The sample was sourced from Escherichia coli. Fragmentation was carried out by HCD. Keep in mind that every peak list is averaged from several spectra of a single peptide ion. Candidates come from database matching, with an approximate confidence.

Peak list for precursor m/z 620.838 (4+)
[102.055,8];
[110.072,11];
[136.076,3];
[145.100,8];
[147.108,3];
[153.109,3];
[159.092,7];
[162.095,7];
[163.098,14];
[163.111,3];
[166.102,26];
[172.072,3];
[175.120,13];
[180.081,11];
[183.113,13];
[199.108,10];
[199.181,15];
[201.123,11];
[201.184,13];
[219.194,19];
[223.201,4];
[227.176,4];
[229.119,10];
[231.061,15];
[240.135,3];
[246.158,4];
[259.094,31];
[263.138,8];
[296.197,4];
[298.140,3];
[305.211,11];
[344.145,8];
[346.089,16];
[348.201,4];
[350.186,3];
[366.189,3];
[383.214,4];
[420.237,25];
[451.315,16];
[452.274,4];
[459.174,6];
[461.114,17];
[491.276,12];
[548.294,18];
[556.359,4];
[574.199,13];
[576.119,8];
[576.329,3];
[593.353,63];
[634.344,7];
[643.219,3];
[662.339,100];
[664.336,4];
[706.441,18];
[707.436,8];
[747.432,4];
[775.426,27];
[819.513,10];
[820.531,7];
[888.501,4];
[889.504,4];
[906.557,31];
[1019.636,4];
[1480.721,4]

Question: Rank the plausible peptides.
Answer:
- [iTRAQ8plex]-DAGNIIIDDDDISLLPLHAR - high

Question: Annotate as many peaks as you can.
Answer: {"b4": 662.339, "y5": 593.353, "y8": 906.557, "b5": 775.426, "y4^3+": 166.102, "b1": 420.237, "b3": 548.294, "y6": 706.441, "int DDDD": 461.114, "int DDD": 346.089, "int II-28": 199.181, "int DD": 231.061, "y1": 175.120, "int IS-18": 183.113, "b2": 491.276, "int IS": 201.123, "imm(H)": 110.072, "whole tag": 305.211, "int ID": 229.119, "y7": 819.513, "y6 M+1": 707.436, "int IDD": 344.145, "a4": 634.344, "int IDDD": 459.174, "int II": 227.176, "y8-17": 889.504, "b6": 888.501, "y2": 246.158, "y9": 1019.636, "a5": 747.432, "int PLH": 348.201, "y3": 383.214, "y5-17": 576.329, "y4-17^2+": 240.135, "int GN": 172.072, "y3-17": 366.189}

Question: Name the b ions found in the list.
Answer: b1, b2, b3, b4, b5 and b6.

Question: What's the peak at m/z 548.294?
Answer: It is b3 at m/z 548.294: the first 3 residues (DAG), charge 1+.

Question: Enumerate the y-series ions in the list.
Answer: y1, y2, y3, y4, y5, y6, y7, y8 and y9.